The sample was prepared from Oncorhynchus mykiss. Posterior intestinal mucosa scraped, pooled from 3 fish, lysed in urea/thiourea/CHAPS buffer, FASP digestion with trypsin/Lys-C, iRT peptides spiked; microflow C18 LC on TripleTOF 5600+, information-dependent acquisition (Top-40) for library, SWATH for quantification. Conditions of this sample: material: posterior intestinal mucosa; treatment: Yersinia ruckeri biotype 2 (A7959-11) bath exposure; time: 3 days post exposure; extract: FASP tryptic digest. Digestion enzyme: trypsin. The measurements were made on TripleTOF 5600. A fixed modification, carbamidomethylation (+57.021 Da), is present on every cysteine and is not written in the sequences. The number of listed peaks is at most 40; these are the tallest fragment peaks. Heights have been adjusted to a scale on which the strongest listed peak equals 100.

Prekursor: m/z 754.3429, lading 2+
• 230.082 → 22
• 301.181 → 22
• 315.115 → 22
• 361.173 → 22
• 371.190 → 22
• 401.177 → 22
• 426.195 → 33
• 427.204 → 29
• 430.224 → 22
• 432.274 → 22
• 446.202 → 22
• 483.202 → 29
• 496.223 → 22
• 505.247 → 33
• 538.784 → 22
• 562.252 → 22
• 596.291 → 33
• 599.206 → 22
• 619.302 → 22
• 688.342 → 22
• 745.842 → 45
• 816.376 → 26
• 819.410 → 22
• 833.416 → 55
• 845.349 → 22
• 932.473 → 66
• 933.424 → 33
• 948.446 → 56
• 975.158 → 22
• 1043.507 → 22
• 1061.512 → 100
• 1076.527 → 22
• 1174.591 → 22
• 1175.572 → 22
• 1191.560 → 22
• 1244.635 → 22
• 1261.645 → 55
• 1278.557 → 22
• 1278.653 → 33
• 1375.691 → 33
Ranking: {"NDSDKDQSLGSWR": "90%"}
Monoisotopic mass: 1506.6699 Da
Neutral mass: 1506.671 Da
Marked peaks: y4 = 505.247 | y7 = 833.416 | y8 = 948.446 | y9 = 1076.527 | y10 = 1191.560 | y10 2+ = 596.291 | y3-H2O = 430.224 | y6-NH3 = 688.342 | y7-NH3 = 816.376